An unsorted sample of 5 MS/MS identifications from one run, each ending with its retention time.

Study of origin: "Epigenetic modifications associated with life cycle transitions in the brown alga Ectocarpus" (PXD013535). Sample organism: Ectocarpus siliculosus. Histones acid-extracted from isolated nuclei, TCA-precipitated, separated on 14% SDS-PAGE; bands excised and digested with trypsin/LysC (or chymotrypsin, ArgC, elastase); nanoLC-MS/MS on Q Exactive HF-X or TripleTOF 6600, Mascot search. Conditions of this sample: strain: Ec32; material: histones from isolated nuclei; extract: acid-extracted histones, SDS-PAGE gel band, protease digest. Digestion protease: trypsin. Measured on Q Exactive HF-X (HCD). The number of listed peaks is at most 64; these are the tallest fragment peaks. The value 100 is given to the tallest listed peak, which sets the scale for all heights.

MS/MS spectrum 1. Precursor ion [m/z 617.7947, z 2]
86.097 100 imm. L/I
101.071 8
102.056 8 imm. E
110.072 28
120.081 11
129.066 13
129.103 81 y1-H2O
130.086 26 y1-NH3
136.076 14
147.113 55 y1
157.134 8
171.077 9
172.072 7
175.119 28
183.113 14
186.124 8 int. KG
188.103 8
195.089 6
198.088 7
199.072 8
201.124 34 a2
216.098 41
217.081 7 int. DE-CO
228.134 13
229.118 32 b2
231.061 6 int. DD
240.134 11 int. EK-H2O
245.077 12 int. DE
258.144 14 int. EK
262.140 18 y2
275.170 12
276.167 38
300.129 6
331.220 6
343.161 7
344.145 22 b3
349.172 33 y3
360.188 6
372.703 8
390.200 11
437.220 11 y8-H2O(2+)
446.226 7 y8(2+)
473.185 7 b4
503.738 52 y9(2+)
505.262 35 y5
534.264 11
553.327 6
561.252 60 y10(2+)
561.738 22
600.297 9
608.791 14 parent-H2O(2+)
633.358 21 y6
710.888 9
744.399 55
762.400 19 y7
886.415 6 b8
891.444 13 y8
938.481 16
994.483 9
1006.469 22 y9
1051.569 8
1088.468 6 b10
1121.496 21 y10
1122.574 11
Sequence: LDDEEKGVSDK, firm, 99%
RT (min): 40.4

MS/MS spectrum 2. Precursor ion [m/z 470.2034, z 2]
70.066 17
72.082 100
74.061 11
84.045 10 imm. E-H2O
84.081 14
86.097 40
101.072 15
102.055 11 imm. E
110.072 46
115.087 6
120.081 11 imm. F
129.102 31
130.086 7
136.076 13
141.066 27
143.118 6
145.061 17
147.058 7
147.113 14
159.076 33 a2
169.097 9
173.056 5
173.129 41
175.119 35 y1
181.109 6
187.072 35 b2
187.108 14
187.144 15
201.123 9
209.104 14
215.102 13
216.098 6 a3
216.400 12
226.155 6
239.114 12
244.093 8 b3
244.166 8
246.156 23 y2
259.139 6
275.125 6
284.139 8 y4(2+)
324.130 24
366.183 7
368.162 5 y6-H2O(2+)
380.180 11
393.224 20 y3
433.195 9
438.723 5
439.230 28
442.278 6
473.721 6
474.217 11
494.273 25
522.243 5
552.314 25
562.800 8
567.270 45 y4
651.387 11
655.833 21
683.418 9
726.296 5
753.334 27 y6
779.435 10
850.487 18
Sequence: ADGEC(pam)FAR, good, 90%
RT (min): 26.5

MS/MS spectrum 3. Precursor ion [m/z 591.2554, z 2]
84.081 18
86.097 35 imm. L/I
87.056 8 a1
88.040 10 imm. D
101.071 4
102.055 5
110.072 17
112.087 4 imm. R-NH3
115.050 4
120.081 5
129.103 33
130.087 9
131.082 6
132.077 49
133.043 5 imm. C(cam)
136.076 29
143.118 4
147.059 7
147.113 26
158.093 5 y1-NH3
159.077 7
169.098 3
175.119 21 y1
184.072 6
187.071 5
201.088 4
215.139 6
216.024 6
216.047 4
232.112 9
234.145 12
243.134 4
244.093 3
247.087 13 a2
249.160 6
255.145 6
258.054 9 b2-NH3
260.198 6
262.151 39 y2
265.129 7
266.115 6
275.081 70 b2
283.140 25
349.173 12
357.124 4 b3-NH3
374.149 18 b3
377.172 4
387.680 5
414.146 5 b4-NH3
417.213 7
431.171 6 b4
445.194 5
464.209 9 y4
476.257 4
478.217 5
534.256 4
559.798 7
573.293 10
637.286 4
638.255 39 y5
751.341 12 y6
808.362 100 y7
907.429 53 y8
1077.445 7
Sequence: NC(cam)VGIC(pam)SDSR, good, 90%
RT (min): 28.2

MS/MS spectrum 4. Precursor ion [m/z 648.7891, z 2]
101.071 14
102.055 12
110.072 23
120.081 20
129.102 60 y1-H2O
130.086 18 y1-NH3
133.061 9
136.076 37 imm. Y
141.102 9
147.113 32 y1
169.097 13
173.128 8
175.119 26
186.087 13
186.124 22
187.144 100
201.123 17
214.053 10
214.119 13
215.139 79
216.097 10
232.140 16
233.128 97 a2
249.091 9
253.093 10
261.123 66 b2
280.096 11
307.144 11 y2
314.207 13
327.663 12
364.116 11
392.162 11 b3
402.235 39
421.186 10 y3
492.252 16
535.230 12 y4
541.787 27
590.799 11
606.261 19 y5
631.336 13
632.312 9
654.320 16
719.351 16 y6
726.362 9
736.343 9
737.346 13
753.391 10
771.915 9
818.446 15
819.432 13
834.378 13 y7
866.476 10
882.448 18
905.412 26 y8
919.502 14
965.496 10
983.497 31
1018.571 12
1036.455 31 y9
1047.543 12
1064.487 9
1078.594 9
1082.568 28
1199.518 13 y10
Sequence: PYMADIANNC(cam)K, firm, 99%
RT (min): 40.8

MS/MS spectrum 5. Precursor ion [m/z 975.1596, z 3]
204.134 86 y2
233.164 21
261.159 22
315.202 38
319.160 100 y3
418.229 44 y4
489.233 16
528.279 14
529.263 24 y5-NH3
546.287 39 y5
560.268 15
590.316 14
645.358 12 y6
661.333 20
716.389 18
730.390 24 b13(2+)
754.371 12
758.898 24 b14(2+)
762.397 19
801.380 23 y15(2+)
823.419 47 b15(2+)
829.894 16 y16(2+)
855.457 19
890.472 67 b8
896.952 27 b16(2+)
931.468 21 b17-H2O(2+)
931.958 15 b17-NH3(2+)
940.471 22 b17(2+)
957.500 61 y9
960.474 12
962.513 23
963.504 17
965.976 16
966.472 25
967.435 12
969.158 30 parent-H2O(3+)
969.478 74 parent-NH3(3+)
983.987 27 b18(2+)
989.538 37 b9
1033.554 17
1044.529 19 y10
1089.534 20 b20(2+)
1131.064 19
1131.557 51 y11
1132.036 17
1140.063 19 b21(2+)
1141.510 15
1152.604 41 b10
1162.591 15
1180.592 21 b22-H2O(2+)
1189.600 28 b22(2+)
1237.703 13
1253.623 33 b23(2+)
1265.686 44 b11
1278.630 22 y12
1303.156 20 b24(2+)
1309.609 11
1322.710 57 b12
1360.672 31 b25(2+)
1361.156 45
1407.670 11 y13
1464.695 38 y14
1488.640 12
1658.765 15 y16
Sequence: RFTSLGIDVYIGHGEFSSPNTVQVN(deam)GK, firm, 99%
RT (min): 70.1